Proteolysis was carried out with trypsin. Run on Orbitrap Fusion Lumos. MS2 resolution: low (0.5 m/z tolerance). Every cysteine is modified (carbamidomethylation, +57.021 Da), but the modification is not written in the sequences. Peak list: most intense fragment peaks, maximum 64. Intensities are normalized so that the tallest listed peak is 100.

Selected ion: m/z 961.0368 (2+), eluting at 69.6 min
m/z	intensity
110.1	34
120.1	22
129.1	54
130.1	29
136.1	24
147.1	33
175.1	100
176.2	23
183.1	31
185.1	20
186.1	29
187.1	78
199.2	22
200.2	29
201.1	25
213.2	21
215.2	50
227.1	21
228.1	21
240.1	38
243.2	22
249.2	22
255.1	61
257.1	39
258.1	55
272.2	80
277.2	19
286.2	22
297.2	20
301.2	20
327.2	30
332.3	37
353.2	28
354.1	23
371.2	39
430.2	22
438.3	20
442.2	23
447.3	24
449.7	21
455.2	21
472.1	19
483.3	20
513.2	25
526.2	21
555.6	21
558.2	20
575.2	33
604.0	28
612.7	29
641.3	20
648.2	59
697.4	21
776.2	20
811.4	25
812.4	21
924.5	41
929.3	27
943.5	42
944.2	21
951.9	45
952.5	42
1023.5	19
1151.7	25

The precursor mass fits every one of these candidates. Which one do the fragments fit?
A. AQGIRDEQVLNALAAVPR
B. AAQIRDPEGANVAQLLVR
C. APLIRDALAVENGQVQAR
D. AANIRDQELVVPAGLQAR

The answer is A. b and y ions matched to peaks: 18 for A, 1 for B, 2 for C and 8 for D.

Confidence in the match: 0.99
Peaks accounted for: 175.1 y1, 272.2 y2, 951.9 parent-H2O(2+), 924.5 y9, 257.1 b3, 371.2 y3, 240.1 b3-NH3, 183.1 b2-NH3, 200.2 b2, 353.2 b4-NH3 or y3-H2O, 811.4 y8, 1151.7 y11, 513.2 y5, 442.2 y4, 697.4 y7, 526.2 b5, 641.3 b6, 1023.5 y10